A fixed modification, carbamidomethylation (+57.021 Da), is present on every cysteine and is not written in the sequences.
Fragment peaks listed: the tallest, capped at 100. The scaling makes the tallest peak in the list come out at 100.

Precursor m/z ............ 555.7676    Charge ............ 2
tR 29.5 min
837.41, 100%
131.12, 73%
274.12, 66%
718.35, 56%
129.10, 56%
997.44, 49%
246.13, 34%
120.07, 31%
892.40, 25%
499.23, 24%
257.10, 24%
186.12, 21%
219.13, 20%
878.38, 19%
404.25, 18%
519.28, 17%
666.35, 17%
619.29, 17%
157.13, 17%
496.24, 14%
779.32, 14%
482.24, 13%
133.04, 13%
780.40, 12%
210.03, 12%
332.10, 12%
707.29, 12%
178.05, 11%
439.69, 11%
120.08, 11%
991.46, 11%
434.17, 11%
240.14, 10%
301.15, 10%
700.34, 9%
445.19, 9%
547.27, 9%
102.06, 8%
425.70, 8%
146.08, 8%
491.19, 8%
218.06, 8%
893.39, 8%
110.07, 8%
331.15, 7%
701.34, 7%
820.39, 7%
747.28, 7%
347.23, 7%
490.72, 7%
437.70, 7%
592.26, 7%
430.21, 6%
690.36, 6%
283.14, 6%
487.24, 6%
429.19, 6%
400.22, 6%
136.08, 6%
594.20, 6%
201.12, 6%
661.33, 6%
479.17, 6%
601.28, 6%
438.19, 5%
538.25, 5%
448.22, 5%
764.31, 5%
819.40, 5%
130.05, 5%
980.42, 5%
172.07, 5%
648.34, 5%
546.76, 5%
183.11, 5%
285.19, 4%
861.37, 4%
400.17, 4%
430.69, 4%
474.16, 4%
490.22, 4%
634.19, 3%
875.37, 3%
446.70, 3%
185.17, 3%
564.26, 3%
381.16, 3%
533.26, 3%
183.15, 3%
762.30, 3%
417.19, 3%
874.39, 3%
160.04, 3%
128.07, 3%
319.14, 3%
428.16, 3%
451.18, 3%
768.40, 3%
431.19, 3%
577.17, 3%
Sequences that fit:
* LCGNFDGKVT (0.99)
Modifications: only the fixed ones; Theoretical neutral mass: 1109.5175 Da; Mass error: +2.8 ppm; Cleavages seen: 9 of 9; Observed mass: 1109.521 Da; Order taken from the database: none
Assignments:
  120.07 y1
  219.13 y2
  347.23 y3
  404.25 y4
  519.28 y5
  666.35 y6
  837.41 y8
  997.44 y9
  499.23 y9²⁺
  274.12 b2
  331.15 b3
  445.19 b4
  592.26 b5
  707.29 b6
  764.31 b7
  892.40 b8
  446.70 b8²⁺
  991.46 b9
  496.24 b9²⁺
  102.06 y1-H2O
  201.12 y2-H2O
  648.34 y6-H2O
  819.40 y8-H2O
  820.39 y8-NH3
  980.42 y9-NH3
  490.22 y9-H2O²⁺
  490.72 y9-NH3²⁺
  428.16 b4-NH3
  747.28 b7-NH3
  874.39 b8-H2O
  875.37 b8-NH3
  437.70 b8-H2O²⁺
  438.19 b8-NH3²⁺
  487.24 b9-H2O²⁺
  246.13 a2
  417.19 a4
  546.76 precursor-H2O²⁺
  172.07 int(GN)
  186.12 int(GK)
  218.06 int(CG)
  285.19 int(GKV)
  301.15 int(DGK)
  319.14 int(GNF)
  332.10 int(CGN)
  400.22 int(DGKV)
  434.17 int(GNFD)
  448.22 int(FDGK)
  479.17 int(CGNF)
  120.08 immonium F
  133.04 immonium C(cam)

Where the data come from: This sample is of Homo sapiens origin. The sample: genotype: wild type. Take into account that no protease digestion was applied to these peptides. These spectra were measured on Orbitrap Exploris 480.